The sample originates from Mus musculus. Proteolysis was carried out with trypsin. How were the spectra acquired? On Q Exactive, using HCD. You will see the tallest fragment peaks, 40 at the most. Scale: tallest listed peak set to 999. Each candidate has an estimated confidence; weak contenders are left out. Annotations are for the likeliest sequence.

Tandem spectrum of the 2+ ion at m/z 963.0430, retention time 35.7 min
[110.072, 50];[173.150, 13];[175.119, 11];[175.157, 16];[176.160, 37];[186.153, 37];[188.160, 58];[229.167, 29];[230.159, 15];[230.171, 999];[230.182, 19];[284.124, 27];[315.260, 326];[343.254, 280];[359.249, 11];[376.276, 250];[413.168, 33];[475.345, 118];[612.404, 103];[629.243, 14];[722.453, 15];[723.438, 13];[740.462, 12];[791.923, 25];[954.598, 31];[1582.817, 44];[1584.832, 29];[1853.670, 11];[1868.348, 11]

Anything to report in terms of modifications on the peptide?
Yes. Present: a TMT 6/10/11-plex tag on the N-terminus and a TMT 6/10/11-plex tag on K13.

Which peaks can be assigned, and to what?
376.276,y(1) +K[TMT6plex]
475.345,y(2) +V
612.404,y(3) +H
740.462,y(4) +Q
954.598,y(6) +TI
1582.817,y(12)
791.923,y(12)²⁺
343.254,b(1) +[TMT6plex]-I
359.249,y(1)-NH3
722.453,y(4)-H2O
723.438,y(4)-NH3
315.260,a(1)
284.124,internal PGE
413.168,internal PGEE
629.243,internal PGEETD
110.072,imm H
230.171,tag ion

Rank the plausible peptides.
[TMT6plex]-IPGEETDTIQHVK[TMT6plex]
Match confidence: 0.99

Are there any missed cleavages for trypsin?
No missed sites.